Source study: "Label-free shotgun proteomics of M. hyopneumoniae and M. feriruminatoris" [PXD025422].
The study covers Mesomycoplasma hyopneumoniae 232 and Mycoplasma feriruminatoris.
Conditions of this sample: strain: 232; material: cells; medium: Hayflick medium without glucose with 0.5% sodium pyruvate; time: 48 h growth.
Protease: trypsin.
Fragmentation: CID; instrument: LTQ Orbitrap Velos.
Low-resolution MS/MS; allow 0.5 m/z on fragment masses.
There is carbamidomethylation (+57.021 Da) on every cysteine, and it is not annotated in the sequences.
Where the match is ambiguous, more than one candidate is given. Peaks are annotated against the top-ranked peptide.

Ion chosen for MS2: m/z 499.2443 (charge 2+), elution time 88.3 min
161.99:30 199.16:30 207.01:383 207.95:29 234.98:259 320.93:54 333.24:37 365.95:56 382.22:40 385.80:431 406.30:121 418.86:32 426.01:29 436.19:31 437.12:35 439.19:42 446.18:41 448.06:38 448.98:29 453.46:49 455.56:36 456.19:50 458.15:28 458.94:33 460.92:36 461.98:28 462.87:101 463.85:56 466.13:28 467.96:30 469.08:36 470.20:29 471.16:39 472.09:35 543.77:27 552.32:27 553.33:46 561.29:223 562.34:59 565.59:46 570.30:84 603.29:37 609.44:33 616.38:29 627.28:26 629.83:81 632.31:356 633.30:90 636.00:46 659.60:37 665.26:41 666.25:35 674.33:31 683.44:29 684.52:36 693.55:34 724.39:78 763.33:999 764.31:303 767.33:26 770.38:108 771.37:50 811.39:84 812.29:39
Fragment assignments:
333.24: y2
446.18: y3
561.29: y4
632.31: y5
763.33: y6
234.98: b2
437.12: b4
552.32: b5
665.26: b6
207.01: a2
562.34: y4 iso1
633.30: y5 iso1
764.31: y6 iso1
Rank 1: SFMADLWK, probability 99%
Modified residues: none
Formula: C47H68N10O12S
Theoretical neutral mass: 996.4739 Da
Precursor mass error: +0.2 ppm
Intensity explained: 52%
Bonds covered: 5 of 7
Protein match: methylmalonate-semialdehyde dehydrogenase (CoA acylating) (mmsA, Q601P8)
Position in protein: 186-193
Neutral mass: 996.474 Da
Specificity: one end was not made by the enzyme
Order not fixed by the main ion series: S1-F2, W7-K8